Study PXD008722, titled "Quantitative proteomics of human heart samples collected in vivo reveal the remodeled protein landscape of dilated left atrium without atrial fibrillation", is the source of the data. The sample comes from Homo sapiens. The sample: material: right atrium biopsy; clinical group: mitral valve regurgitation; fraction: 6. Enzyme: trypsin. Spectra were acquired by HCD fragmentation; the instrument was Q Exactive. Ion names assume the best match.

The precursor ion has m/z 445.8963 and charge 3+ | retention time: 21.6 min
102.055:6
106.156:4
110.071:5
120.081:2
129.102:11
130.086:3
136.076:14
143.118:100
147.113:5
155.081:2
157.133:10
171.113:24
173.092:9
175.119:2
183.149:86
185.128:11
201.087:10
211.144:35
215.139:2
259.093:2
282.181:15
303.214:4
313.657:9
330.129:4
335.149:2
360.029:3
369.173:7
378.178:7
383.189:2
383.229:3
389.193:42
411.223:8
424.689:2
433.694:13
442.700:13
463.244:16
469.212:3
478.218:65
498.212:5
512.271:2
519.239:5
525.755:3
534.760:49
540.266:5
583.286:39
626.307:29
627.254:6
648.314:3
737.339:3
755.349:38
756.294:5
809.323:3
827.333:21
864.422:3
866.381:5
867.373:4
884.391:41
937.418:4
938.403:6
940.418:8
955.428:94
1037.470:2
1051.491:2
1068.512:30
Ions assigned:
* 147.113 = y1
* 303.214 = y2
* 463.244 = y3
* 626.307 = y4
* 313.657 = y4(2+)
* 755.349 = y5
* 378.178 = y5(2+)
* 884.391 = y6
* 442.700 = y6(2+)
* 955.428 = y7
* 478.218 = y7(2+)
* 1068.512 = y8
* 534.760 = y8(2+)
* 583.286 = y9(2+)
* 389.193 = y9(3+)
* 171.113 = b2
* 129.102 = y1-H2O
* 130.086 = y1-NH3
* 737.339 = y5-H2O
* 369.173 = y5-H2O(2+)
* 866.381 = y6-H2O
* 867.373 = y6-NH3
* 433.694 = y6-H2O(2+)
* 937.418 = y7-H2O
* 938.403 = y7-NH3
* 469.212 = y7-H2O(2+)
* 1051.491 = y8-NH3
* 525.755 = y8-H2O(2+)
* 143.118 = a2
* 157.133 = internal LA-CO
* 173.092 = internal AE-CO
* 183.149 = internal PL-CO
* 185.128 = internal LA
* 201.087 = internal AE
* 211.144 = internal PL
* 259.093 = internal EE
* 282.181 = internal PLA
* 330.129 = internal AEE
* 411.223 = internal PLAE
* 540.266 = internal PLAEE
* 102.055 = Imm-E
* 136.076 = Imm-Y
Assignment: AVPLAEEYC[Carbamidomethyl]RK
Confidence in the match: firm
Modified residues: carbamidomethylation on C9 | Formula: C58H94N16O18S | Calculated monoisotopic mass: 1334.6653 Da | Matched intensity: 90% | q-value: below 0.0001 | Taxon: Homo sapiens | Neutral mass: 1334.667 Da